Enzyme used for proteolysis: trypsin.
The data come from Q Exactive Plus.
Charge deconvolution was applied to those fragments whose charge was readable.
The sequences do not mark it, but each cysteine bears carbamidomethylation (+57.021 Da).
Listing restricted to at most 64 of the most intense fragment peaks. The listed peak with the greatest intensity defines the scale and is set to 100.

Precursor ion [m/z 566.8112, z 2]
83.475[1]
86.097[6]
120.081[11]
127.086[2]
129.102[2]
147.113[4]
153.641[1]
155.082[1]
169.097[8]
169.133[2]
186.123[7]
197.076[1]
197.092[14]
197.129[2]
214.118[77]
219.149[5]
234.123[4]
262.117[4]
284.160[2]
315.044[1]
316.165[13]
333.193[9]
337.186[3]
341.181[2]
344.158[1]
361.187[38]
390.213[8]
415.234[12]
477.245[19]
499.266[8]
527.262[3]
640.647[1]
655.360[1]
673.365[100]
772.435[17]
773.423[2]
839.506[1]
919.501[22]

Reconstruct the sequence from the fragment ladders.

The precursor ion (m/z 566.8112, charge 2+) has a neutral mass of 1131.608 Da.

y series | from C-terminus | start H2O + H+ (19.018):
y1 147.113: +128.095 = K
y2 333.193: +186.080 = W
y3 390.213: +57.020 = G
y4 477.245: +87.032 = S
y6 673.365: +196.120 = a gap that fits P + V (order open)
y7 772.435: +99.070 = V
y8 919.501: +147.066 = F
MH+ - last y ion: 213.11 = a gap that fits G + R, or N + V (order open)

Here is the b series, read from the N-terminus and starting from a proton (1.007):
b2 214.118: +213.111 = a gap that fits G + R, or N + V (order open)
b3 361.187: +147.069 = F

What the steps support is {213.111}FV{196.120}SGWK; they leave the rest open.

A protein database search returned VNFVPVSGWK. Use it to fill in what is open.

VN weighs 213.111, for the gap of 213.111.
PV weighs 196.121, for the gap of 196.120.
Calculated mass 1131.608 Da; observed 1131.608 Da.

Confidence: very high, 99%
Fragment matches: {"120.081": "immonium F", "129.102": "y1-18", "147.113": "y1", "169.133": "internal VP-28", "186.123": "a2", "197.092": "b2-17", "197.129": "internal VP", "214.118": "b2", "234.123": "internal NF-28", "262.117": "internal NF", "284.160": "internal PVS", "316.165": "y2-17", "333.193": "y2", "337.186": "y6^2", "341.181": "internal PVSG", "344.158": "b3-17", "361.187": "b3", "390.213": "y3", "477.245": "y4", "527.262": "internal PVSGW", "655.360": "y6-18", "673.365": "y6", "772.435": "y7", "919.501": "y8"}